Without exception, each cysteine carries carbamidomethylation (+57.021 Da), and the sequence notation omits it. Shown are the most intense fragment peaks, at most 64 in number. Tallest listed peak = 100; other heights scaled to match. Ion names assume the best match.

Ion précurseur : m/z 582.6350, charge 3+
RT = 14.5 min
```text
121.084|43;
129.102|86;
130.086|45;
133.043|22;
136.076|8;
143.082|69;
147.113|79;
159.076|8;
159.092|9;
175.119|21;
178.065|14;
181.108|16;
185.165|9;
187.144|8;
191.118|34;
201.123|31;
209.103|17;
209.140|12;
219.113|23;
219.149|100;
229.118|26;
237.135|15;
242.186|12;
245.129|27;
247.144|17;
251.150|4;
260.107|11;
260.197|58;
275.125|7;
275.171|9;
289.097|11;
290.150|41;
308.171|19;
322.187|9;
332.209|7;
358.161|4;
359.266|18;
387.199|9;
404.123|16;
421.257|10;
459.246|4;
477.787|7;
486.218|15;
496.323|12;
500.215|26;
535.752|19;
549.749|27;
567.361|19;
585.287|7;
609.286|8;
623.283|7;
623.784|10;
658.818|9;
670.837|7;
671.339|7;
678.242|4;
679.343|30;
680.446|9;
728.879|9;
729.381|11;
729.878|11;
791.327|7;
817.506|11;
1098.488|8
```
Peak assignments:
147.11 → y1 +K
260.20 → y2 +I
359.27 → y3 +V
496.32 → y4 +H
567.36 → y5 +A
680.45 → y6 +I
817.51 → y7 +H
477.79 → y8^2 +H
679.34 → y11^2 +CQD
728.88 → y12^2 +V
143.08 → b2 +AA
290.15 → b3 +F
129.10 → y1-H2O
130.09 → y1-NH3
242.19 → y2-H2O
670.84 → y11-NH3^2
308.17 → int AHV
322.19 → int HIA
404.12 → int CQD
421.26 → int IAHV
459.25 → int HHIA
133.04 → imm(C(cam))
671.34 → y11-NH3^2 iso1
729.38 → y12^2 iso1
729.88 → y12^2 iso2
Interpretation: AAFVCQDHHIAHVIK
Probability correct: 99%
PTMs: only the fixed ones; Formula: C78H120N24O20S; Error: +0.0 ppm; Share of listed intensity explained: 49%; Neutral mass: 1744.883 Da; Cleavage: one end was not made by the enzyme

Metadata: The study examines how the fish pathogen Vibrio anguillarum adapts its proteome to conditions mimicking vibriosis: growth phase, oxidative stress, iron limitation and exposure to salmon serum (complement). Cell pellets and secretomes were profiled by label-free proteomics. Proteolytic enzyme: trypsin. Data were collected with HCD fragmentation on Q Exactive.